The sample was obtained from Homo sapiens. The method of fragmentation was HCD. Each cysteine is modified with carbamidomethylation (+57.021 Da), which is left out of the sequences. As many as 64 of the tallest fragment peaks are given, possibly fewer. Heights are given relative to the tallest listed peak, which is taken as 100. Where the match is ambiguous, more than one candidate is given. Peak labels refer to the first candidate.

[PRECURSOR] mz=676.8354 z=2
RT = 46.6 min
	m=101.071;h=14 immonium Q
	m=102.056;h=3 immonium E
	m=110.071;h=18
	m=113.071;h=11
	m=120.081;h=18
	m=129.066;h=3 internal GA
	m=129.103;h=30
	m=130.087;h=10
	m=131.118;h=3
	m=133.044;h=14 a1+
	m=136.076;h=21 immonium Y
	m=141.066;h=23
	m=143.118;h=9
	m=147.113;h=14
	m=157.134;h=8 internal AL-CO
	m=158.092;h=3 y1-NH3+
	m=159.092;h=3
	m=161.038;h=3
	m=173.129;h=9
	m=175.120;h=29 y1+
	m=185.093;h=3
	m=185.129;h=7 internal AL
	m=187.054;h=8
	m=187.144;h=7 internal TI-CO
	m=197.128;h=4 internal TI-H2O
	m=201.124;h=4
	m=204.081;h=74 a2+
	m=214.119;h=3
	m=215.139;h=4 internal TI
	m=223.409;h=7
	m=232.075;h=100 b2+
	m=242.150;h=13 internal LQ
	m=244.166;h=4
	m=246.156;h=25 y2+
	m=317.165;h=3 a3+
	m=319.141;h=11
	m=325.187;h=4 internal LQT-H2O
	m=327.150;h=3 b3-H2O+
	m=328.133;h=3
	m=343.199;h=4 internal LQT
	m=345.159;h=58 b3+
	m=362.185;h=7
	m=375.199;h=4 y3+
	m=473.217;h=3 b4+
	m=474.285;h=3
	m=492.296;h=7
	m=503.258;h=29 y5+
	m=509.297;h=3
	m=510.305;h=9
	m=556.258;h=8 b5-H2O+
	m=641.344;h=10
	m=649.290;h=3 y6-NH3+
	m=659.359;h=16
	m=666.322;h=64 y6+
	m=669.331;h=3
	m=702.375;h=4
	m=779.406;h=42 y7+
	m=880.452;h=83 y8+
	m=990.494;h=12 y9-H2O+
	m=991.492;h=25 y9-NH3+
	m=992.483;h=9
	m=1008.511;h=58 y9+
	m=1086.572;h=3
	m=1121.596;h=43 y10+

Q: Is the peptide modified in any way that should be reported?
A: No, there is none to report.

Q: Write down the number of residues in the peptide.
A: The peptide is 12 residues long.

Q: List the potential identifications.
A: CALQTIYGAEAR
P(correct): 0.99
Next best: n/a

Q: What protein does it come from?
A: Succinate dehydrogenase [ubiquinone] flavoprotein subunit, mitochondrial (SDHA, P31040), residues 574 to 585.

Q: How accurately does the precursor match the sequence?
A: Taking 676.8350 as the calculated m/z, the error equals +0.6 ppm.